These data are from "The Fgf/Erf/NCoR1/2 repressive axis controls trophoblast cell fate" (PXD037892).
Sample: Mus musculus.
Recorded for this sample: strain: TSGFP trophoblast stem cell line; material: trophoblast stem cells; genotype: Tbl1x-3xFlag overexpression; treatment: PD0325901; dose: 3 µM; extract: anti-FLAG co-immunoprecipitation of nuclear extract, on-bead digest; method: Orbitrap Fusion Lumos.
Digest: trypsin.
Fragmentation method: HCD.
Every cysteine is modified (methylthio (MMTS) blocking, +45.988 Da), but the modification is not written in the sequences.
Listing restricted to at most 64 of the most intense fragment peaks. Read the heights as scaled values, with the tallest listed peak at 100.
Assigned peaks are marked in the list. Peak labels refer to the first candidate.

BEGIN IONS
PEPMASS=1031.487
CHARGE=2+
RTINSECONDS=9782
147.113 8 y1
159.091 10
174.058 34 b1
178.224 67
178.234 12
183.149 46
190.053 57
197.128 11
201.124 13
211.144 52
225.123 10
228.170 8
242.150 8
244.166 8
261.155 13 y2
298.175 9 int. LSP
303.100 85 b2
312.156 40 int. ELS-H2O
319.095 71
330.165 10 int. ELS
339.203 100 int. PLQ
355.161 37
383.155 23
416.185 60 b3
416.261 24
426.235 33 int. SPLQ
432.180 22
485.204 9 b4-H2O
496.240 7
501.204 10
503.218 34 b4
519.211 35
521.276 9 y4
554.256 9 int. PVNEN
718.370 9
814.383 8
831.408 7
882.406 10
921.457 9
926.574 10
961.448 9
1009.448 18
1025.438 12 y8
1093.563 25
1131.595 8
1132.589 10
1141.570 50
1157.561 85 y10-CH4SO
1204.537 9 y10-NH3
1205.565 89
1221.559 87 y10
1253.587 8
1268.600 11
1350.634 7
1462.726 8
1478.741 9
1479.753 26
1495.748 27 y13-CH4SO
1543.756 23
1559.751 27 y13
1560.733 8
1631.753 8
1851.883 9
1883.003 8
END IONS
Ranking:
* [+42.0106]-MELSPLQPVNENM[+15.9949]LM[+15.9949]NK	probable
Formula: C86H144N22O30S3; Share of listed intensity explained: 43%; Backbone bonds with an ion: 9 of 16; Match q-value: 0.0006; Neutral mass: 2060.959 Da